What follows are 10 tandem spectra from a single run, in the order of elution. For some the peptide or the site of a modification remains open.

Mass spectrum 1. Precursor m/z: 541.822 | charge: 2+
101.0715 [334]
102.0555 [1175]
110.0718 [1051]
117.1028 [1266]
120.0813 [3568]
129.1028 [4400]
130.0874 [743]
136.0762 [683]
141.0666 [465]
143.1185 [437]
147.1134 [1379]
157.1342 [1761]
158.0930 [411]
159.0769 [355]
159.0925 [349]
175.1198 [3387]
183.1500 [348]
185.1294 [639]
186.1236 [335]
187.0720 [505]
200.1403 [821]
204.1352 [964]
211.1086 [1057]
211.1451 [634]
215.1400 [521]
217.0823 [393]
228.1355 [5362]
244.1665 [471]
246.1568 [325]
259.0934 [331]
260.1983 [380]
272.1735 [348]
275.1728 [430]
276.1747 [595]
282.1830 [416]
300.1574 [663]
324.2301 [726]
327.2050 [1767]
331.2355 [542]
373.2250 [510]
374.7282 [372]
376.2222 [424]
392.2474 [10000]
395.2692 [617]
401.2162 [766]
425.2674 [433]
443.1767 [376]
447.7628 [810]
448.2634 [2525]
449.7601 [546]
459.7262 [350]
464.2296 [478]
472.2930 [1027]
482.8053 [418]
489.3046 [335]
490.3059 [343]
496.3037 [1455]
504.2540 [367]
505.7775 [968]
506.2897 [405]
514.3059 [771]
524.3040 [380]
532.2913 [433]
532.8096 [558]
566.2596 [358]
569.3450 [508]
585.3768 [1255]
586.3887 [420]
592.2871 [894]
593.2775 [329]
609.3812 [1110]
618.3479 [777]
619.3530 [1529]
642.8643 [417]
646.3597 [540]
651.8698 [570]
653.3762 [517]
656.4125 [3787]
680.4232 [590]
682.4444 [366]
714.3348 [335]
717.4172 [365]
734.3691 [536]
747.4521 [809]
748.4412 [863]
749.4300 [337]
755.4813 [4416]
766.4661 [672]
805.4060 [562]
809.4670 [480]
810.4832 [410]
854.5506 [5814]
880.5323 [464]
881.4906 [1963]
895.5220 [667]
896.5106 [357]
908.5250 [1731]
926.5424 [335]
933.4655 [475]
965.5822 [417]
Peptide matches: {"ALDLRLPER": 0.45}
Fragment annotation: 175.12: y1; 401.22: y3; 514.31: y4; 392.25: y6^2; 449.76: y7^2; 185.13: b2; 300.16: b3; 569.35: b5; 908.53: b8; 158.09: y1-17; 653.38: y5-17; 766.47: y6-17; 881.49: y7-17; 157.13: a2; 880.53: a8; 102.06: imm(E)
Probably co-isolated: VQVVAIVTPR (2+), giving 228.14: b2; 272.17: y2; 327.21: b3; 472.29: y4; 585.38: y5; 656.41: y6; 755.48: y7; 854.55: y8

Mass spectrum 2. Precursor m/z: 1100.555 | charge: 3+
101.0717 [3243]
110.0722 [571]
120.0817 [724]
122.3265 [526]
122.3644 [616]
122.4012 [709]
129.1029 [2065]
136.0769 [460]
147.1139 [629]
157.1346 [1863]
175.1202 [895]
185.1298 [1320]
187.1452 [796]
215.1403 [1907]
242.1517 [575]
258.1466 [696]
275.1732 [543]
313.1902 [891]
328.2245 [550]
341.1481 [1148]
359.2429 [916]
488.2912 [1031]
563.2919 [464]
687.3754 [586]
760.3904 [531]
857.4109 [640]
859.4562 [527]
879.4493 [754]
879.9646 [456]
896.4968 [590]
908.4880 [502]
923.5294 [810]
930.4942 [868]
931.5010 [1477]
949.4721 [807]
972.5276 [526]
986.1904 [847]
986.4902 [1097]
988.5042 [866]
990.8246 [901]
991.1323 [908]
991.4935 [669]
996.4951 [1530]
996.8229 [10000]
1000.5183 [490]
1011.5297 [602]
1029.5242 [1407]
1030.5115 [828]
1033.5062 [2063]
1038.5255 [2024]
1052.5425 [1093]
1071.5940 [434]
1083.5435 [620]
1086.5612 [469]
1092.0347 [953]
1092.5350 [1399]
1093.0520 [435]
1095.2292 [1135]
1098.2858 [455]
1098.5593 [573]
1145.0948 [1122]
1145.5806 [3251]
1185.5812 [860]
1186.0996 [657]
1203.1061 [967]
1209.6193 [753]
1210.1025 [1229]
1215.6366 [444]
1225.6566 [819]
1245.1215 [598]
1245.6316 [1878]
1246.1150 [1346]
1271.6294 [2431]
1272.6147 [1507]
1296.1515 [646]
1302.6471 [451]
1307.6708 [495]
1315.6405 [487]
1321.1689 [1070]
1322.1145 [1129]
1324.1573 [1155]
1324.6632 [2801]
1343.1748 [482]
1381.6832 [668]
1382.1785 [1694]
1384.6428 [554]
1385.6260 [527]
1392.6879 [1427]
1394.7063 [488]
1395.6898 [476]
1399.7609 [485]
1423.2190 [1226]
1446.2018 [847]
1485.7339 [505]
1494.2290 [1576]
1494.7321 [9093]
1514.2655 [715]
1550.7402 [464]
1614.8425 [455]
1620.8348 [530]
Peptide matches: {"ALQPGADGTAEWQDTWYAAIGQLPREDAIR": 0.90}
Fragment annotation: 175.12: y1; 359.24: y3; 879.96: y15^2; 930.49: y16^2; 1145.09: y19^2; 1209.62: y20^2; 1245.12: y21^2; 1324.16: y23^2; 1381.68: y24^2; 1494.23: y27^2; 996.50: y27^3; 185.13: b2; 313.19: b3; 1315.64: y23-17^2; 1485.73: y27-17^2; 157.13: a2; 101.07: imm(Q); 136.08: imm(Y); 1324.66: y23^2+i; 1382.18: y24^2+i

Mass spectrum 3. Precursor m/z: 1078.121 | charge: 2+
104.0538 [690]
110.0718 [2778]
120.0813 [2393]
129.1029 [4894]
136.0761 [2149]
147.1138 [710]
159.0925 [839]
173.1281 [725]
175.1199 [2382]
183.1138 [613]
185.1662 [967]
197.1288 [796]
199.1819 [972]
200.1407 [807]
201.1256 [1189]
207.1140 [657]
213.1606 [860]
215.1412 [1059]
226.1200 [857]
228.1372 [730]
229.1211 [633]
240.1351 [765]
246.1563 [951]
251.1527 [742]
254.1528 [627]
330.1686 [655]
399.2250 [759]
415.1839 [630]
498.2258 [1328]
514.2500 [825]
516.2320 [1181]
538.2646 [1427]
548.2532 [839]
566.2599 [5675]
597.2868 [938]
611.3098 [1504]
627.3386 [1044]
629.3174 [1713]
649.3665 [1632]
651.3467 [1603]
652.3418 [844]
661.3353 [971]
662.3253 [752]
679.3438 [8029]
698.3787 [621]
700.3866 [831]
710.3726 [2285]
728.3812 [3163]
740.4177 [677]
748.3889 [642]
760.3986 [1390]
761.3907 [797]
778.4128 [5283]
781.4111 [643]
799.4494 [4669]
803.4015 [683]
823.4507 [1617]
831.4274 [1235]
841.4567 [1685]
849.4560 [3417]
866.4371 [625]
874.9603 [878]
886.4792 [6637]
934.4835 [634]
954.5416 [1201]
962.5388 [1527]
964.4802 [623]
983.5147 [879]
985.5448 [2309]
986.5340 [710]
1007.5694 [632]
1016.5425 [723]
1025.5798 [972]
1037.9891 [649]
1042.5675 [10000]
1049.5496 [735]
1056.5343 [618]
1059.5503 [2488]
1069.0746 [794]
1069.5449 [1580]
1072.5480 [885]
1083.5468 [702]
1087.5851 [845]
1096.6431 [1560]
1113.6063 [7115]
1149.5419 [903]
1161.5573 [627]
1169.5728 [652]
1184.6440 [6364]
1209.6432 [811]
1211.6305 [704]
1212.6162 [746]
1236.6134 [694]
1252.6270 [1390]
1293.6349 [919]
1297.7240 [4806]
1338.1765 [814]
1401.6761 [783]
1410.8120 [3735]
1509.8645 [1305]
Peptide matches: no confident match

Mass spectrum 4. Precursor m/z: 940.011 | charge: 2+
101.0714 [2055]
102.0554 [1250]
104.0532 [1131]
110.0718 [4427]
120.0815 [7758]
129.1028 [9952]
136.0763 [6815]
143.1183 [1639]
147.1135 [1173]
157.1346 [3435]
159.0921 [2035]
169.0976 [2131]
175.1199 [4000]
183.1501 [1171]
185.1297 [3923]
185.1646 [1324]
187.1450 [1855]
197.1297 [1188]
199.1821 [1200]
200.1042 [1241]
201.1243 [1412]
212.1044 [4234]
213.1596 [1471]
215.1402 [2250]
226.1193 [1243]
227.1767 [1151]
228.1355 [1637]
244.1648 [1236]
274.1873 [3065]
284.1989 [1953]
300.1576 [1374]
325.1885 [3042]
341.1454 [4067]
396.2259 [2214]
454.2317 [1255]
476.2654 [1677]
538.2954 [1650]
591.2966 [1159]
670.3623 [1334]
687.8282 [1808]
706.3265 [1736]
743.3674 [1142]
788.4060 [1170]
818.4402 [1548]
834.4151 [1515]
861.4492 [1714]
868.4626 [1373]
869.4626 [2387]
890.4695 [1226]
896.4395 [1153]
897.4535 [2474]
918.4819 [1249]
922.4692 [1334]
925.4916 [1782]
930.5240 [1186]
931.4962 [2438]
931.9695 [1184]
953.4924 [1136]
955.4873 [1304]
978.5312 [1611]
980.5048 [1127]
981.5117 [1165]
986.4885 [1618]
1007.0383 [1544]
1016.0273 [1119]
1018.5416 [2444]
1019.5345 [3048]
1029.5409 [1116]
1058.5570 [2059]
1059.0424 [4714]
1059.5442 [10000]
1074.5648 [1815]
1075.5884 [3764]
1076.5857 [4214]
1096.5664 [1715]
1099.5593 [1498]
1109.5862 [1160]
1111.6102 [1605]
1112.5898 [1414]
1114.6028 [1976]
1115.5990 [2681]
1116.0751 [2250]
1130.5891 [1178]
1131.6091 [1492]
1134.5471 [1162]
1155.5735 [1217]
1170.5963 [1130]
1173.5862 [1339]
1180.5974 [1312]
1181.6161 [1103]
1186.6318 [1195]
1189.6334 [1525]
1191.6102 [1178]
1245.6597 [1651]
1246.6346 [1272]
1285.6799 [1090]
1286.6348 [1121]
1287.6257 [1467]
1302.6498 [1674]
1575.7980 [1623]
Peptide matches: no reliable match

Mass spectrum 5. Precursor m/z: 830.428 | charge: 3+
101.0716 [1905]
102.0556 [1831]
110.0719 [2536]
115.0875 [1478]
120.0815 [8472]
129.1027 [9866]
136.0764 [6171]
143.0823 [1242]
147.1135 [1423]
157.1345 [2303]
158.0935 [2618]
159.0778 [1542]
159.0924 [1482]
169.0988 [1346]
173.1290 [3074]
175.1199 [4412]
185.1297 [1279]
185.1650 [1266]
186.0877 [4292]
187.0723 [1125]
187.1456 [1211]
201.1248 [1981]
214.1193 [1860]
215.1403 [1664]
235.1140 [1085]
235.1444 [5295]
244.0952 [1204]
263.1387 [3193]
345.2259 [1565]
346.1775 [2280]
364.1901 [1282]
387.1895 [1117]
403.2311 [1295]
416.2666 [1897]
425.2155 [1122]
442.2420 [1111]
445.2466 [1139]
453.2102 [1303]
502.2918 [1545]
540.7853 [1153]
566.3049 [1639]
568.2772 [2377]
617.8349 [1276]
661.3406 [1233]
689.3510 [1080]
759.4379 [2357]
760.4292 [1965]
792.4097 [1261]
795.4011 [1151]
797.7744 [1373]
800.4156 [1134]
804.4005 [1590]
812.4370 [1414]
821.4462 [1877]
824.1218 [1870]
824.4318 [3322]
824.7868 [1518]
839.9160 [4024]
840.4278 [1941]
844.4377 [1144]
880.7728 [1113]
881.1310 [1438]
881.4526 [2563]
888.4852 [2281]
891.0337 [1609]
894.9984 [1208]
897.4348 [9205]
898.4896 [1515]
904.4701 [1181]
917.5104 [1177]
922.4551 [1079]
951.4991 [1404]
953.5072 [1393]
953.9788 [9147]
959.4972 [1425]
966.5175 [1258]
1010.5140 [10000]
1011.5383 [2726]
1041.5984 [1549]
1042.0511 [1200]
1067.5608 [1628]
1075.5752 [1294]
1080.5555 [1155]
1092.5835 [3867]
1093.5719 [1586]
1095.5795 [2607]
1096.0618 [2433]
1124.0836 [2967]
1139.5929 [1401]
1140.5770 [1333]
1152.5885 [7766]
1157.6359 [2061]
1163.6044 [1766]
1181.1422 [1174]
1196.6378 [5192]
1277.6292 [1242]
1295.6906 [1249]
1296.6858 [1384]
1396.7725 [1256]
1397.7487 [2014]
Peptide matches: unidentified

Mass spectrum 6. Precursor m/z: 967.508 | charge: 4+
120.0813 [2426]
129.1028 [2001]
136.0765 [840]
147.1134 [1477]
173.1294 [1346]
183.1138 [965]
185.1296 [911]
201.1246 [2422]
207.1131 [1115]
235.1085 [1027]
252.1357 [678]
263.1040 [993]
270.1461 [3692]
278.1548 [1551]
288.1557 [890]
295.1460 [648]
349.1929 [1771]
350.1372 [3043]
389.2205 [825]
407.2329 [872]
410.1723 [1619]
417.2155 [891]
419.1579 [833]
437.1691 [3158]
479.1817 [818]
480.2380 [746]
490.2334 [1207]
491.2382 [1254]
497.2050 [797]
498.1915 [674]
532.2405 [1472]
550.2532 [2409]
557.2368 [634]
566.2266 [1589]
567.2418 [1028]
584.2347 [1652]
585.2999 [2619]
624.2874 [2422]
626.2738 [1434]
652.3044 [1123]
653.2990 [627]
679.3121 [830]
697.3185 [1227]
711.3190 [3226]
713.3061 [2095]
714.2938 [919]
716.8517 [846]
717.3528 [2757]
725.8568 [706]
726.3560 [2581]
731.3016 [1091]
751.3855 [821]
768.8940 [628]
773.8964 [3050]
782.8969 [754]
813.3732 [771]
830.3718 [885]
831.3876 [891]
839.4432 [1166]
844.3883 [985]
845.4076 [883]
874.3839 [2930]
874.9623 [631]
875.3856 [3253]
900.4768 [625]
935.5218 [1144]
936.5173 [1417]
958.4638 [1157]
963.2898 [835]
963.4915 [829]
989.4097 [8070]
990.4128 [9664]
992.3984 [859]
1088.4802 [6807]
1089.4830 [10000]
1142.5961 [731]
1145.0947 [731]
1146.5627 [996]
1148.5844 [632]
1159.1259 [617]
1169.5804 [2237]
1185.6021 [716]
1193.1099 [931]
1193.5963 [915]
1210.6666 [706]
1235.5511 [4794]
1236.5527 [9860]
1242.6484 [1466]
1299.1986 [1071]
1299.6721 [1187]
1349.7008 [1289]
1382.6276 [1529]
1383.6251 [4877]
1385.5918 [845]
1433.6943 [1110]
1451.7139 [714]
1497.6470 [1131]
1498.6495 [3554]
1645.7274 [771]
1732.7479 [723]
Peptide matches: {"TEDLVGRTDWTGLVDALRGLDTVLTPDTGTMHLAAR": 0.60}
Fragment annotation: 1169.58: y11; 585.30: y11^2; 1142.60: b21^2; 1193.11: b22^2; 1242.65: b23^2; 1299.20: b24^2; 1349.70: b25^2; 1146.56: b32^3
Probably co-isolated: ISSFDFFVDYSGSMAMK (2+), giving 147.11: y1; 201.12: b2; 278.15: y2; 288.16: b3; 349.19: y3; 550.25: b5; 624.29: y6; 697.32: b6; 711.32: y7; 844.39: b7; 874.38: y8; 989.41: y9; 1088.48: y10; 1235.55: y11; 1382.63: y12; 1497.65: y13

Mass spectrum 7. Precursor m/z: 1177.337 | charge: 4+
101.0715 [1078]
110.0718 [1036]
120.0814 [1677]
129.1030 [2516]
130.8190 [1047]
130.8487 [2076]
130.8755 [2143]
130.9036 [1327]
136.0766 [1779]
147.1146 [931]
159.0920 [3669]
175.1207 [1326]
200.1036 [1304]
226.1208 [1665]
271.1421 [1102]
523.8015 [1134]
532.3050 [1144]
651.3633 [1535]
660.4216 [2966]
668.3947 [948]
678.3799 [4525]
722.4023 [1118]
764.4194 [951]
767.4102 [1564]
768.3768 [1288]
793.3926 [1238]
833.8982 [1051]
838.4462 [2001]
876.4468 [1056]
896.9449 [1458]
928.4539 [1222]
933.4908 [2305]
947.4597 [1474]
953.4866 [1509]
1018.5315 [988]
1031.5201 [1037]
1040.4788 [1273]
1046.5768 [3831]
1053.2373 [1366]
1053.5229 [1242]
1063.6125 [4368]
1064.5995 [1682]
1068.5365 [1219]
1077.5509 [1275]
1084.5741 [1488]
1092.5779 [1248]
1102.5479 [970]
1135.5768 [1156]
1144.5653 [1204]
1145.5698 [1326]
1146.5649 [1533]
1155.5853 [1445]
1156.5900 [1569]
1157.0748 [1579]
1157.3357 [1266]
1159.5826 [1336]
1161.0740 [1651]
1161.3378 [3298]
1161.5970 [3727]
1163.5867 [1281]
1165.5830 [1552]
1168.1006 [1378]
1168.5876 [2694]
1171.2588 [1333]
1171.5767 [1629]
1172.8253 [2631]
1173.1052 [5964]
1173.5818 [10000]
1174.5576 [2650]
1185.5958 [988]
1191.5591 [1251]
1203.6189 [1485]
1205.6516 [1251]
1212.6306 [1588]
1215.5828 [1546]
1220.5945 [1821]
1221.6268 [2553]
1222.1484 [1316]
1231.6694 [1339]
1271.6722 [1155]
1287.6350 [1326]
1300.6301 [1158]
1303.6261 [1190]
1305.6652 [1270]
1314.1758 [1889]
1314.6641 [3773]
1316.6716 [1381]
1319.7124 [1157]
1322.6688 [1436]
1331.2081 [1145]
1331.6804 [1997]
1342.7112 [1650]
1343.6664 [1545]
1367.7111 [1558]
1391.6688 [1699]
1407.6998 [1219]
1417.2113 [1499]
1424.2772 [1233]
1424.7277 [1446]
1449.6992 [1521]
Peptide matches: unknown

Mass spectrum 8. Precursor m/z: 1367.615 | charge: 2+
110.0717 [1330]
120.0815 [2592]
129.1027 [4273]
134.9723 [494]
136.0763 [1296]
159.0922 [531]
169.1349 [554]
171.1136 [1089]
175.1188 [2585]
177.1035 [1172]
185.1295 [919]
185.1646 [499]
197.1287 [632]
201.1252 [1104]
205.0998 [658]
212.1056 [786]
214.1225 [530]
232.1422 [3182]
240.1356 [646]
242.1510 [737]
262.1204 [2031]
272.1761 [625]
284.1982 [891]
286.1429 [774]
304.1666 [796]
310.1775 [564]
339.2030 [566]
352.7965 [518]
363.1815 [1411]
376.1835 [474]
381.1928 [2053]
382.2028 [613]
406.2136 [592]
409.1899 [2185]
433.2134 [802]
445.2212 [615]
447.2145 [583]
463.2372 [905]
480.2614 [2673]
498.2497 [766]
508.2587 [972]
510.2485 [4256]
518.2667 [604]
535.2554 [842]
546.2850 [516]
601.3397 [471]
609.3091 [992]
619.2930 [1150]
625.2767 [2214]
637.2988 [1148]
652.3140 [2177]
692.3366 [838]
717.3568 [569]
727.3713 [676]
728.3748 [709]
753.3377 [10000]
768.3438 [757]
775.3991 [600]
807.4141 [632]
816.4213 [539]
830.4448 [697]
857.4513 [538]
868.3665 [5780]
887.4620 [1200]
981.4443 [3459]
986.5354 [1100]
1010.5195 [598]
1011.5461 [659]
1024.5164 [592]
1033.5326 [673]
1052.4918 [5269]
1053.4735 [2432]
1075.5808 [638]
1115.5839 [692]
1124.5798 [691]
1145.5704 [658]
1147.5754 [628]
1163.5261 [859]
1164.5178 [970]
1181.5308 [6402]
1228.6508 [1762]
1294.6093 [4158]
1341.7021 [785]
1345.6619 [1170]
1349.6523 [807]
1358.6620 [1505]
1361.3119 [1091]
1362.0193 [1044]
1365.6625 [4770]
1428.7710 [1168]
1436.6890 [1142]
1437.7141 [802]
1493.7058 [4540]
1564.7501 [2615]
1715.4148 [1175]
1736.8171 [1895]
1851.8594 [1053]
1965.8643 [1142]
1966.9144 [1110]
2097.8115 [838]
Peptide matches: not identified
Several fragments fit a peptide of similar m/z: IAVFDLGGGTFDISILEVGDNVVEVR (2+), giving 175.12: y1; 185.13: b2; 284.20: b3; 830.44: b9; 887.46: y8; 1228.65: y11; 1428.77: y13

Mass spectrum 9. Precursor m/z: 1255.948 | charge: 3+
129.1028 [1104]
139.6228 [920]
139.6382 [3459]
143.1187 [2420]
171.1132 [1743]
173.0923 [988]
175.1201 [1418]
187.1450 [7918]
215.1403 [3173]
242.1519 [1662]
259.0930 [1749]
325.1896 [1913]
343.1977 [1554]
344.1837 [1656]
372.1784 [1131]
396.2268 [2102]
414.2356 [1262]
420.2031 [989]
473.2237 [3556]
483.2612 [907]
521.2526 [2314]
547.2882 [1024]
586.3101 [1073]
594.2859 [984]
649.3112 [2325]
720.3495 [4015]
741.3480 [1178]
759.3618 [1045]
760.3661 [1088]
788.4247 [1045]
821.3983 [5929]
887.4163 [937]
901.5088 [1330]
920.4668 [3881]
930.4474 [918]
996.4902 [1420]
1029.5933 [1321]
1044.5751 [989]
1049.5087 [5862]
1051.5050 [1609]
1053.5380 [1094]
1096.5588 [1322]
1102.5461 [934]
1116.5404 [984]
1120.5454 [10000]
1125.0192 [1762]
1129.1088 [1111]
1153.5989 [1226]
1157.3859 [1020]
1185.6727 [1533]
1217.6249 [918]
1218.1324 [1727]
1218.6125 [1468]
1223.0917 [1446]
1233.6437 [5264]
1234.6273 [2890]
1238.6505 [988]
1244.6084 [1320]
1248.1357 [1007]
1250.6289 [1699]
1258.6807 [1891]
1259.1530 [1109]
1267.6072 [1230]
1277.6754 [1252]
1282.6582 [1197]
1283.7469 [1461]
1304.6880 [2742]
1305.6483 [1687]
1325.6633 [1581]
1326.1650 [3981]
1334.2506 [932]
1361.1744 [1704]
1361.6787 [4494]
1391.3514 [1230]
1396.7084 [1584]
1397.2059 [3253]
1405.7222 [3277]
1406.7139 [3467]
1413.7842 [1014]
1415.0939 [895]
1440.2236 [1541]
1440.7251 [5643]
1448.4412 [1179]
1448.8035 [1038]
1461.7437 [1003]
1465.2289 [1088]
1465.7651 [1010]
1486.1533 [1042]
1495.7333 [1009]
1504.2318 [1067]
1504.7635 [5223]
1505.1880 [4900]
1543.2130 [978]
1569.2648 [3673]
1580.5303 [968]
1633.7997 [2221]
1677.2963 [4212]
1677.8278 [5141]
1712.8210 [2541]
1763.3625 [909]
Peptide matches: no peptide assigned

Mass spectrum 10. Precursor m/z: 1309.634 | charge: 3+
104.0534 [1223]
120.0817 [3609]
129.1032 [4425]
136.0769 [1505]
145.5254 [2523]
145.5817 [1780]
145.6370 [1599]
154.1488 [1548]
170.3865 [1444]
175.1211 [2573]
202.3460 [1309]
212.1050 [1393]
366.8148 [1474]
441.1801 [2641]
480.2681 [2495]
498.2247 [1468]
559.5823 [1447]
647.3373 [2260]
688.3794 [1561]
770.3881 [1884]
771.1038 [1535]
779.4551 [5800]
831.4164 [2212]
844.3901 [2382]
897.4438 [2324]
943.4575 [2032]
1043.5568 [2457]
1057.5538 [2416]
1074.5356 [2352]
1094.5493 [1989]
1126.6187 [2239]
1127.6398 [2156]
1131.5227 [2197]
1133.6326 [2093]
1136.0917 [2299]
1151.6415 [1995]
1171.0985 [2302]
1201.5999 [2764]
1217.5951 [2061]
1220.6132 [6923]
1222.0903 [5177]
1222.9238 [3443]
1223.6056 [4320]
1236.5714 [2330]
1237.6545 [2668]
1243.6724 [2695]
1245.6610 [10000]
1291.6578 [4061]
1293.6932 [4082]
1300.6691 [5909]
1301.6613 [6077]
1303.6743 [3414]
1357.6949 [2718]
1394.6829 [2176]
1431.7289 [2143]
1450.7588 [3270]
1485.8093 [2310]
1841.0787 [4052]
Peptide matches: unidentified

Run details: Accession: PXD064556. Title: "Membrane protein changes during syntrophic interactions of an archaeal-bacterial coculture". Organisms in this study: Nitratidesulfovibrio vulgaris str. Hildenborough and Methanococcus maripaludis S2. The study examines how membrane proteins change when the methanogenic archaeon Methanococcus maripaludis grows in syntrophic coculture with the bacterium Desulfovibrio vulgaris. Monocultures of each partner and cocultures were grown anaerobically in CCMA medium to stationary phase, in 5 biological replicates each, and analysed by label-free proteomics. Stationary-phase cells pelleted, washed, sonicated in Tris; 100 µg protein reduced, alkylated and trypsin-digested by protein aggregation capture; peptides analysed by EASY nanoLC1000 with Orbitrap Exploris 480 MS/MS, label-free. Sample details: material: whole cells; medium: CCMA medium, anaerobic, 37 °C; time: stationary phase. The sample was digested using trypsin. The instrument was Orbitrap Exploris 480, and the fragmentation method was HCD.